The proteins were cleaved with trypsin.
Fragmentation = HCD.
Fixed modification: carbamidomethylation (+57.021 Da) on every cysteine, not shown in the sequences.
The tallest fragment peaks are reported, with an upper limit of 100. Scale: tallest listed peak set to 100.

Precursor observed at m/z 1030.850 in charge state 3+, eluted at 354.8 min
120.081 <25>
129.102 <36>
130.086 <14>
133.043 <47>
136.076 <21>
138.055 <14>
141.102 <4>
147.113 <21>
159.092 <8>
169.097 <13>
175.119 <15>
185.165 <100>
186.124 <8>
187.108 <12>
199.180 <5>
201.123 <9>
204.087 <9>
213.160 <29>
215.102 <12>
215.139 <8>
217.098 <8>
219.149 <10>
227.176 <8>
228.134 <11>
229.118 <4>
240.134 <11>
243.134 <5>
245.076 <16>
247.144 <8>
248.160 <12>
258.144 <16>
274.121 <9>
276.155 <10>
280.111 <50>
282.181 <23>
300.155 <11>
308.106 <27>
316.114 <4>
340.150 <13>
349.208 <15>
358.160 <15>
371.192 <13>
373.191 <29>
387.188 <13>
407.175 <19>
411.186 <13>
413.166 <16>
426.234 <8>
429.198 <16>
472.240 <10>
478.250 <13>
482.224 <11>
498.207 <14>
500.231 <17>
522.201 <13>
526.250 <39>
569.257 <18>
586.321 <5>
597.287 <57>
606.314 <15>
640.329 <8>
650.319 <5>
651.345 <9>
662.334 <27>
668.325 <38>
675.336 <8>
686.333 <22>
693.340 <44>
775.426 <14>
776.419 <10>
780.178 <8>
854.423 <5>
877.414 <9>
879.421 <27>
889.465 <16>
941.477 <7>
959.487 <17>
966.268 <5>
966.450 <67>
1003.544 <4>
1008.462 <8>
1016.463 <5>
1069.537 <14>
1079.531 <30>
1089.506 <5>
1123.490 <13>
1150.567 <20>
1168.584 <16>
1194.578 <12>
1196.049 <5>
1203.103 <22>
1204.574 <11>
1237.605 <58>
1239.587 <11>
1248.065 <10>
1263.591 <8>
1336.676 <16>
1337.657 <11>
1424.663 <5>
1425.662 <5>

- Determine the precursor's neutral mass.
  3089.528 Da [(m/z − 1.00728) × 3].

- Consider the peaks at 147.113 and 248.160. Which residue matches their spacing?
  Gap of 101.047 observed, consistent with residue mass 101.048 for threonine (T).

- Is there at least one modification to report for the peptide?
  No, none.

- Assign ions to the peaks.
  129.102 -> y1-H2O; 130.086 -> y1-NH3; 147.113 -> y1; 159.092 -> imm(W); 228.134 -> internal-GLG; 240.134 -> internal-ASV-H2O; 245.076 -> b2; 248.160 -> y2; 258.144 -> internal-ASV; 282.181 -> internal-PAI; 300.155 -> internal-DLA; 340.150 -> b3-H2O; 349.208 -> y3; 358.160 -> b3; 371.192 -> internal-DLAA; 411.186 -> b4-H2O; 426.234 -> internal-PAISG; 429.198 -> b4; 472.240 -> a5; 478.250 -> y4; 482.224 -> b5-H2O; 500.231 -> b5; 569.257 -> b6-H2O; 606.314 -> y5; 668.325 -> b7-H2O; 675.336 -> y6-H2O; 686.333 -> b7; 693.340 -> y6; 854.423 -> b9; 879.421 -> y7; 966.450 -> y8; 1079.531 -> y9; 1150.567 -> y10; 1194.578 -> y24-NH3^2; 1203.103 -> y24^2; 1237.605 -> y11; 1336.676 -> y12

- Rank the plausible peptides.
  1. EDLAASVPAISGLGGSNSQVSALSWSQETTK (99%)

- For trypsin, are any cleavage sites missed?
  Count: 0.

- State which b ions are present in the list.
  b2, b3, b4, b5, b7 and b9.

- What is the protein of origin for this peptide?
  Spermatogenesis-associated protein 31C1 (SPATA31C1, P0DKV0), residues 270 to 300.

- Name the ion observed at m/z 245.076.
  The peak at m/z 245.076 is b2: the first 2 residues (ED), charge 1+.